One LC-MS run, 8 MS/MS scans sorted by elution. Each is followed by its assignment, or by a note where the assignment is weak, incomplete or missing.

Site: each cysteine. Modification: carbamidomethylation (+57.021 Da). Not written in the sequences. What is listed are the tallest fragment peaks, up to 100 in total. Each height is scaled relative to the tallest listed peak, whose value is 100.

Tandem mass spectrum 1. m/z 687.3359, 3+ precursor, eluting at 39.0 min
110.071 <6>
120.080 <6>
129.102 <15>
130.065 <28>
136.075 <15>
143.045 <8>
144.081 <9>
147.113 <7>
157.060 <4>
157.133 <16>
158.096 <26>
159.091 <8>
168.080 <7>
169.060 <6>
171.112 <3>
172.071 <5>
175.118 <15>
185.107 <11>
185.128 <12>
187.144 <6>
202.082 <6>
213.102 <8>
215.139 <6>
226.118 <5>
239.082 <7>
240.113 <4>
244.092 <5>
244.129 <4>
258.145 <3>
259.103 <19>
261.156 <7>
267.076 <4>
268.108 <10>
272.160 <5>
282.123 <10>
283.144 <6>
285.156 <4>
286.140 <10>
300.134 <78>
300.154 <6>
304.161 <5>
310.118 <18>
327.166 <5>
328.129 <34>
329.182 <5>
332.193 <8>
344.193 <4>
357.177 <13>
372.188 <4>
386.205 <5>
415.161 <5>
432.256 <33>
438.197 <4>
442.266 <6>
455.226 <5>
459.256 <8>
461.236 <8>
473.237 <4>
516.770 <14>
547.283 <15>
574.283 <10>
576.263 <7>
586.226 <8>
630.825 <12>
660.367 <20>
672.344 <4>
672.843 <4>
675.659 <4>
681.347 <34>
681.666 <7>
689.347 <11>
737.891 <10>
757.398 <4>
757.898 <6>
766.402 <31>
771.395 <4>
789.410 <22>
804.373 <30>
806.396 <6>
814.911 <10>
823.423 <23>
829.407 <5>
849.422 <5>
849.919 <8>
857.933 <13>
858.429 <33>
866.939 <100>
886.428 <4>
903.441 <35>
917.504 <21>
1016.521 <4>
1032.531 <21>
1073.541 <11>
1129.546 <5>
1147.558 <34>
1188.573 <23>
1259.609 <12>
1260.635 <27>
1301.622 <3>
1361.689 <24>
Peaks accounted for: 159.09 = immonium W; 171.11 = internal GL; 172.07 = internal NG; 175.12 = y1+; 187.14 = internal LT-CO; 202.08 = internal SN; 215.14 = internal LT; 244.13 = internal DK; 258.15 = internal KE; 259.10 = internal SNG; 272.16 = internal GLT; 285.16 = internal NGL; 300.13 = a2+; 304.16 = y2+; 310.12 = b2-H2O+; 328.13 = b2+; 372.19 = internal SNGL; 386.21 = y6-H2O++; 415.16 = b3+; 432.26 = y3+; 459.26 = y7++; 516.77 = y8++; 547.28 = y4+; 574.28 = y9++; 586.23 = b5+; 630.83 = y10++; 660.37 = y5+; 672.34 = y11-H2O++; 672.84 = y11-H2O++ 13C; 681.35 = y11++; 681.67 = prec-NH3+++; 737.89 = y12++; 757.40 = y13-H2O++; 757.90 = y13-H2O++ 13C; 766.40 = y13++; 771.40 = y6-H2O+; 789.41 = y6+; 814.91 = y14-NH3++; 823.42 = y14++; 857.93 = y15-H2O++; 858.43 = y15-NH3++; 866.94 = y15++; 917.50 = y7+; 1032.53 = y8+; 1129.55 = y9-H2O+; 1147.56 = y9+; 1260.64 = y10+; 1361.69 = y11+
Ranking: {"[Delta:H(2)C(2)]-DWSNGLTLDDKEIDKER": "85%"}
Observed mass: 2058.986 Da

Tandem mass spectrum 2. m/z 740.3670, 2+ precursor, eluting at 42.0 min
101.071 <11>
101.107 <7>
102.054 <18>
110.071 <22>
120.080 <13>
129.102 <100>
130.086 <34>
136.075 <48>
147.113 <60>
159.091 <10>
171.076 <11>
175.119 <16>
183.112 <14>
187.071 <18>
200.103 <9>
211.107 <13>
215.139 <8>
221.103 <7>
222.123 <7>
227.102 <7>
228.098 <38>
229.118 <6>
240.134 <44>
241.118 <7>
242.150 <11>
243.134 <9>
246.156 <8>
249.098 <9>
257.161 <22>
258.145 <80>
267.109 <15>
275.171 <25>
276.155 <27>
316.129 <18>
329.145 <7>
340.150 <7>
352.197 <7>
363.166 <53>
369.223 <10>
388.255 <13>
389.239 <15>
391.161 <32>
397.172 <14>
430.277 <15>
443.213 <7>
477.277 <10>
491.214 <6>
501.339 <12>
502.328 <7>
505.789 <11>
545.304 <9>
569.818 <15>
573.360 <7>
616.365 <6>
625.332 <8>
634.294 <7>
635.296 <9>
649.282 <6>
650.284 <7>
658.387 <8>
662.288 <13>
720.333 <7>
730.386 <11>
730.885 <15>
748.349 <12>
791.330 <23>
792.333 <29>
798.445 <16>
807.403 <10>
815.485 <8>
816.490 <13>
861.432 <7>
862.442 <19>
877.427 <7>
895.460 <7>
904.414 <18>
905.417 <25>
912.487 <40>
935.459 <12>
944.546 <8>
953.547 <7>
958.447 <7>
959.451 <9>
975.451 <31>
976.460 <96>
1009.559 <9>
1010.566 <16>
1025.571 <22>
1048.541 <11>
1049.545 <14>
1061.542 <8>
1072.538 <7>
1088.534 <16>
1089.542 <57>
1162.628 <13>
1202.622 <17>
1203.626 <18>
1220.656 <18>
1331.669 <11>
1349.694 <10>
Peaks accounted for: 136.08 = immonium Y; 171.08 = b2+; 175.12 = y1+; 200.10 = a3+; 228.10 = b3+; 246.16 = y2+; 363.17 = a4+; 391.16 = b4+; 430.28 = y4+; 545.30 = y5+; 658.39 = y6+; 798.45 = y8-CH4SO+; 862.44 = y8+; 912.49 = y9-CH4SO+; 959.45 = y9-NH3+; 1025.57 = y10-CH4SO+; 1072.54 = y10-NH3+
Ranking: {"[Delta:H(2)C(2)]-SGGYINGM[Oxidation]LDAIAR": "40%"}
Observed mass: 1478.719 Da

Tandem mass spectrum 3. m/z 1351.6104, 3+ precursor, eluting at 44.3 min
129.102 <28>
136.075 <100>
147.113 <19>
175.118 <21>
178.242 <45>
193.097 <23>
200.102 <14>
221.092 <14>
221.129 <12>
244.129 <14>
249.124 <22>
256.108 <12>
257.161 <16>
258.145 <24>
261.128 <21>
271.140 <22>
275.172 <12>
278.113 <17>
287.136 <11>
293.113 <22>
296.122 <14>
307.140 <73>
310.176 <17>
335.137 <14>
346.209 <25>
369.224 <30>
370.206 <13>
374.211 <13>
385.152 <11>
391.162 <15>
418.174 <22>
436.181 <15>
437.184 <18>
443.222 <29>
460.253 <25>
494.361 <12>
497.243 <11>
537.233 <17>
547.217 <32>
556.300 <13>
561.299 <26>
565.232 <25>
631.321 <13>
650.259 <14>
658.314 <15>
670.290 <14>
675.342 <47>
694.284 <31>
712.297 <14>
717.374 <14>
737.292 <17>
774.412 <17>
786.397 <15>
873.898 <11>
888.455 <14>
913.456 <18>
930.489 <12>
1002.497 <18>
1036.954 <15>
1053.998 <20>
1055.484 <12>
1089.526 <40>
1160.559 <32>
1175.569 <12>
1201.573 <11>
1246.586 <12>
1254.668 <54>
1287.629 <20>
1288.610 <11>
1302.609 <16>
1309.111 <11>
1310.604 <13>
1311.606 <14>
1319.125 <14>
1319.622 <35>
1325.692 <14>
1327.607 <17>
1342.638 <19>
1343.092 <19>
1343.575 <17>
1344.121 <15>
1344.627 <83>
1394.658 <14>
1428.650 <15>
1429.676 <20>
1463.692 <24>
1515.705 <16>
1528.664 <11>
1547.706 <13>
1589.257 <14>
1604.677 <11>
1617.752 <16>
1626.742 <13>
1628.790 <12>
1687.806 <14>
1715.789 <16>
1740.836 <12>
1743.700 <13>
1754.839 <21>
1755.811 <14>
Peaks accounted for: 129.10 = y1-H2O+; 136.08 = immonium Y; 147.11 = y1+; 257.16 = y2-H2O+; 258.15 = y2-NH3+; 275.17 = y2+; 278.11 = internal GGY; 287.14 = internal TNA; 307.14 = a4+; 335.14 = b4+; 346.21 = y3+; 374.21 = internal LM[Oxidation]L; 443.22 = y4-NH3+; 460.25 = y4+; 497.24 = internal TFTF; 537.23 = a6+; 547.22 = b6-H2O+; 561.30 = y5+; 565.23 = b6+; 658.31 = y6-NH3+; 675.34 = y6+; 694.28 = b7-H2O+; 712.30 = b7+; 774.41 = y7+; 888.46 = y8+; 1002.50 = y9+; 1089.53 = y10+; 1160.56 = y11+; 1302.61 = y22++; 1344.63 = y12-H2O+; 1463.69 = y13+; 1626.74 = y14+; 1754.84 = y15+
Ranking: {"GGGYETFTFGDGLM[Oxidation]LSHYAYDKYTW[Oxidation]ASNNVNTNAQK": "70%"}
Observed mass: 4051.809 Da

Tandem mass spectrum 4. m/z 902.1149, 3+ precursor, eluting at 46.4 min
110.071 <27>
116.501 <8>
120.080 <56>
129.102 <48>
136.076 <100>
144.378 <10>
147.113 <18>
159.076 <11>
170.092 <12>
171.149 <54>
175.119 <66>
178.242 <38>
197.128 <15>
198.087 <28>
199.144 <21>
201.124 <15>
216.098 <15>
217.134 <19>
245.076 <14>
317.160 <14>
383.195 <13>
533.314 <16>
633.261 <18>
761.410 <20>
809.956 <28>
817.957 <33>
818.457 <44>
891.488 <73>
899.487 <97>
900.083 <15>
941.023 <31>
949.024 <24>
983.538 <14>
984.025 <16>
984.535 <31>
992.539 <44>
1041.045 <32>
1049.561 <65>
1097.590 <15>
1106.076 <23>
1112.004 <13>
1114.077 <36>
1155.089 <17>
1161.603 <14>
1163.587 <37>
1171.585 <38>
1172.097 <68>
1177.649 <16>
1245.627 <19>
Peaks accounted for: 120.08 = immonium F; 136.08 = immonium Y; 159.08 = internal GT; 175.12 = y1+; 198.09 = b3-H2O+; 216.10 = b3+; 245.08 = internal DE; 533.31 = y8++; 761.41 = y12++; 817.96 = y13++; 818.46 = y13++ 13C; 899.49 = y14++; 949.02 = y15++; 983.54 = y16-H2O++; 984.03 = y16-NH3++; 984.54 = y16-NH3++ 13C; 992.54 = y16++; 1041.05 = y17-NH3++; 1049.56 = y17++; 1114.08 = y18++; 1171.59 = y19++; 1172.10 = y19++ 13C; 1177.65 = y9-NH3+
Ranking: {"GGTFDENSVYINNVEVYRP[Oxidation]FLVR": "65%"}
Observed mass: 2703.323 Da

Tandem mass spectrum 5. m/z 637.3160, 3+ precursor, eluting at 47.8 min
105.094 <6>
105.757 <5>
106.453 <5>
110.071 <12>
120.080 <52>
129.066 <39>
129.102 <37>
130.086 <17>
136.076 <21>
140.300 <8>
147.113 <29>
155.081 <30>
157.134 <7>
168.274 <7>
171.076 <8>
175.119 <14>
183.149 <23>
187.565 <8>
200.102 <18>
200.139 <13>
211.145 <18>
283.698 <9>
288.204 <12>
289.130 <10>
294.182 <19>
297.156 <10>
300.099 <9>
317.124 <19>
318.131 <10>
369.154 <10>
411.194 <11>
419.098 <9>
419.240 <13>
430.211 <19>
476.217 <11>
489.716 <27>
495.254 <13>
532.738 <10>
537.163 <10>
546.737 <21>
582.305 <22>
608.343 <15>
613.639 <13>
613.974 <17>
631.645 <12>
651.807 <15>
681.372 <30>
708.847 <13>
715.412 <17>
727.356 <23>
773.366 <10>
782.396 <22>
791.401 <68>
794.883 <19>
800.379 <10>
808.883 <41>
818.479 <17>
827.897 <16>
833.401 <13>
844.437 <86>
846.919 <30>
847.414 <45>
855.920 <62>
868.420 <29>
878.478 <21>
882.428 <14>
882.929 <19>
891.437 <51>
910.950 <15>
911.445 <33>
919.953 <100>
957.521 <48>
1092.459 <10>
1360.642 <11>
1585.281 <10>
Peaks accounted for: 120.08 = immonium F; 129.07 = b2+; 129.10 = y1-H2O+; 130.09 = y1-NH3+; 147.11 = y1+; 183.15 = internal PI-CO; 200.10 = b3+; 211.15 = internal PI; 294.18 = y2+; 495.25 = y4+; 608.34 = y5+; 613.64 = y17+++; 613.97 = y17+++ 13C; 631.65 = prec-NH3+++; 782.40 = y14-H2O++; 791.40 = y14++; 818.48 = y7+; 846.92 = y15-H2O++; 847.41 = y15-NH3++; 855.92 = y15++; 882.43 = y16-H2O++; 882.93 = y16-NH3++; 891.44 = y16++; 910.95 = y17-H2O++; 911.45 = y17-NH3++; 919.95 = y17++; 1092.46 = b11+
Ranking: {"AGAEGAQIIENPILSNFK and a calcium ion in place of two protons (+37.947 Da), position not fixed by the fragments": "90%"}
Observed mass: 1908.926 Da

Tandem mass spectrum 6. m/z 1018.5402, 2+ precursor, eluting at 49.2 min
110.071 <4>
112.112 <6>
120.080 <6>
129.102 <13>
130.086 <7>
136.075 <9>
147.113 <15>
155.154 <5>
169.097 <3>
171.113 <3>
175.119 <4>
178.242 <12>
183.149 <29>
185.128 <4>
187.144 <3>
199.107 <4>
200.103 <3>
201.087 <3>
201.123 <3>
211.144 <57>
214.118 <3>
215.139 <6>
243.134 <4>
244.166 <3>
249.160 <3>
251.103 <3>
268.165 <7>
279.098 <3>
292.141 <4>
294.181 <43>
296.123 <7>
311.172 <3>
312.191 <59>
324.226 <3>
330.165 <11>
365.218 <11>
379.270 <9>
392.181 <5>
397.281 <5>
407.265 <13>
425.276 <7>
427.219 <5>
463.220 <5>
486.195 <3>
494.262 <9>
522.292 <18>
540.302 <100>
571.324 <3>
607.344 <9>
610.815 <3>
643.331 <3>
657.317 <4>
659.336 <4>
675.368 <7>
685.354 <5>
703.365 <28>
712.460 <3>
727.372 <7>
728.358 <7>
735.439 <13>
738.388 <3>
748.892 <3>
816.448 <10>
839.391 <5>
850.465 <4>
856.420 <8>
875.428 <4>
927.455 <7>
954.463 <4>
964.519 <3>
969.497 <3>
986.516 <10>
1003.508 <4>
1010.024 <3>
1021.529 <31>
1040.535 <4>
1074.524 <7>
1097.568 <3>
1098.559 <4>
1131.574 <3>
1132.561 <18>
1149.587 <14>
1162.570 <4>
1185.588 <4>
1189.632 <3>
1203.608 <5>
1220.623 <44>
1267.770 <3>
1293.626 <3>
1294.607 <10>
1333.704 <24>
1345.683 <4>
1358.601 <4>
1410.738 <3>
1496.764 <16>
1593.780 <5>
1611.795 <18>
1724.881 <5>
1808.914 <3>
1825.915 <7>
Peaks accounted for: 112.11 = a1+; 120.08 = immonium F; 129.10 = y1-H2O+; 130.09 = y1-NH3+; 136.08 = immonium Y; 147.11 = y1+; 183.15 = a2+; 185.13 = internal LA; 187.14 = internal TI-CO; 200.10 = internal AQ; 201.09 = internal EA; 211.14 = b2+; 215.14 = internal TI; 243.13 = internal LE; 251.10 = internal DY-CO; 279.10 = internal DY; 294.18 = y2+; 312.19 = b3+; 330.17 = internal TID; 365.22 = y3+; 392.18 = internal IDY; 397.28 = a4+; 407.27 = b4-H2O+; 425.28 = b4+; 463.22 = internal DYLA; 494.26 = y4+; 522.29 = b5-H2O+; 540.30 = b5+; 607.34 = y5+; 610.82 = y11++; 675.37 = a6+; 685.35 = b6-H2O+; 703.37 = b6+; 735.44 = y6+; 748.89 = y13++; 816.45 = b7+; 850.47 = y7+; 1010.02 = prec-NH3++; 1021.53 = y9+; 1131.57 = y10-H2O+; 1132.56 = y10-NH3+; 1149.59 = y10+; 1203.61 = y11-NH3+; 1220.62 = y11+; 1333.70 = y12+; 1496.76 = y13+; 1593.78 = y14-H2O+; 1611.80 = y14+; 1724.88 = y15+; 1808.91 = y16-NH3+; 1825.92 = y16+
Ranking: {"[Delta:H(2)C(2)]-IATIDYLAQGNDKLEAFK": "90%"}
Observed mass: 2035.066 Da

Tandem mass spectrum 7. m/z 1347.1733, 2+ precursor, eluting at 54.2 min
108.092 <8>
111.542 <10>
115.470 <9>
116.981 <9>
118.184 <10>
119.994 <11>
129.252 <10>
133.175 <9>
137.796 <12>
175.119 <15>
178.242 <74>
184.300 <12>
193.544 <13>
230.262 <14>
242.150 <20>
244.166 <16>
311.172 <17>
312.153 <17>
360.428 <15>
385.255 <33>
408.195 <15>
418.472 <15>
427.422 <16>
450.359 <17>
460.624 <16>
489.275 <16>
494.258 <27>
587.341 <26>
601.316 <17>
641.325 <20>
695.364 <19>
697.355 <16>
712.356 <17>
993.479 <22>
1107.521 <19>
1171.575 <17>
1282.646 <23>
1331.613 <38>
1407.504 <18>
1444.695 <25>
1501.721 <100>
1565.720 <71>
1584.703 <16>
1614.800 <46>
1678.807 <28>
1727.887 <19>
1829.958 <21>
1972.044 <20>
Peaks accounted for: 175.12 = y1+; 242.15 = b2+; 311.17 = b3-H2O+; 312.15 = b3-NH3+; 385.26 = y3+; 712.36 = b7-NH3+; 993.48 = y8+; 1107.52 = y9+; 1282.65 = y23++; 1331.61 = y11-CH4SO+; 1444.70 = y12-CH4SO+; 1501.72 = y13-CH4SO+; 1565.72 = y13+; 1614.80 = y14-CH4SO+; 1678.81 = y14+; 1727.89 = y15-CH4SO+
Ranking: {"QLSVTEAATLIGLCQNPSM[Oxidation]YNPLR selected as M+1": "85%"}
Observed mass: 2692.332 Da (M+1 peak)

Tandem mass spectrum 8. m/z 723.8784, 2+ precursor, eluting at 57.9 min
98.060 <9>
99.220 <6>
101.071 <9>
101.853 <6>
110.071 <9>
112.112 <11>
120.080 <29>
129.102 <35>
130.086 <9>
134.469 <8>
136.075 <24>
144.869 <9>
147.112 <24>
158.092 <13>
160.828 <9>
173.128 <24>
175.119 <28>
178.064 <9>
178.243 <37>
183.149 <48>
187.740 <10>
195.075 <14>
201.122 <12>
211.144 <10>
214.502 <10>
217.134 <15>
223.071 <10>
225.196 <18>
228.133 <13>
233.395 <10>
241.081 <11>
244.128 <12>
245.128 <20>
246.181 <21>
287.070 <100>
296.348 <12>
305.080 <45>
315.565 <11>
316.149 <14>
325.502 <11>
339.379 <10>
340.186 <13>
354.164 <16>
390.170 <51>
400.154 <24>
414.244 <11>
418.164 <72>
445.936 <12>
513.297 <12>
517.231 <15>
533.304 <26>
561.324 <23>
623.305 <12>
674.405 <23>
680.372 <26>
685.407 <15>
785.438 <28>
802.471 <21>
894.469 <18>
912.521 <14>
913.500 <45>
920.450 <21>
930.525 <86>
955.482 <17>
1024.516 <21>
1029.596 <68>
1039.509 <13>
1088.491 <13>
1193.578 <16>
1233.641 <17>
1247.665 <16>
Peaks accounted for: 101.07 = immonium Q; 129.10 = y1-H2O+; 130.09 = y1-NH3+; 147.11 = y1+; 173.13 = internal LS-CO; 201.12 = internal LS; 228.13 = internal VQ; 241.08 = b2-CH4SO+; 246.18 = y2+; 287.07 = b2-H2O+; 305.08 = b2+; 316.15 = internal LSD; 354.16 = b3-CH4SO+; 390.17 = a3+; 400.15 = b3-H2O+; 418.16 = b3+; 517.23 = b4+; 561.32 = y5+; 674.41 = y6+; 785.44 = y7-NH3+; 802.47 = y7+; 912.52 = y8-H2O+; 913.50 = y8-NH3+; 930.53 = y8+; 1029.60 = y9+; 1088.49 = b9+
Ranking: {"[Acetyl]-M[Oxidation]DLVQQLSDIVK": "65%"}
Observed mass: 1445.742 Da

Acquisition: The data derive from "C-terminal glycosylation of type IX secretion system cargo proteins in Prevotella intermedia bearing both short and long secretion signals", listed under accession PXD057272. Species: Prevotella intermedia ATCC 25611 = DSM 20706. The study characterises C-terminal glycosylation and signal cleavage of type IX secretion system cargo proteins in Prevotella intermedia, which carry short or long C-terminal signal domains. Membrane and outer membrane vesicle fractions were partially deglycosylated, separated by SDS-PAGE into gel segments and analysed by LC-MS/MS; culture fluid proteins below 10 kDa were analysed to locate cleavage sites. The sample was digested using trypsin. Instrument used: Orbitrap Fusion Lumos.